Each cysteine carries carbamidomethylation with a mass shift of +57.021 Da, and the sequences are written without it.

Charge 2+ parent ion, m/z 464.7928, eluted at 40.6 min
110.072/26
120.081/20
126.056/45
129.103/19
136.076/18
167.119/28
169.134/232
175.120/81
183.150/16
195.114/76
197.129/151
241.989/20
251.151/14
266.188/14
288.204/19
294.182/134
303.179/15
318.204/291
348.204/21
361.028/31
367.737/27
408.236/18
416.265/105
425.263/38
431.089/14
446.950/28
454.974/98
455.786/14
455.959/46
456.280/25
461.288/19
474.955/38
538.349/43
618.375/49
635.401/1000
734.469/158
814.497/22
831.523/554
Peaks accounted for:
110.072,H immonium
167.119,a(2)
169.134,internal PV-CO
175.120,y(1)
195.114,b(2)
197.129,internal PV
251.151,internal LH
266.188,a(3)
288.204,y(2)
294.182,b(3)
318.204,y(5) 2+
348.204,internal PLH
367.737,y(6) 2+
408.236,y(3)-NH3
416.265,y(7) 2+
425.263,y(3)
455.786,prec-H2O 2+
456.280,prec-NH3 2+
461.288,internal PLHL
538.349,y(4)
618.375,y(5)-NH3
635.401,y(5)
734.469,y(6)
814.497,y(7)-NH3
831.523,y(7)
Putative peptide: PPVPLHLR - almost certain
Mass error: +6.1 ppm; Explained intensity: 89%; Backbone bonds with an ion: 7 of 7; From protein: ATPase WRNIP1 (WRNIP1, Q96S55); Position in protein: 612-619; Taxon: Homo sapiens; Precursor neutral mass: 927.571 Da; Residues the ladder does not order: none

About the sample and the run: The origin of the sample is Homo sapiens. Fragmentation was done with HCD.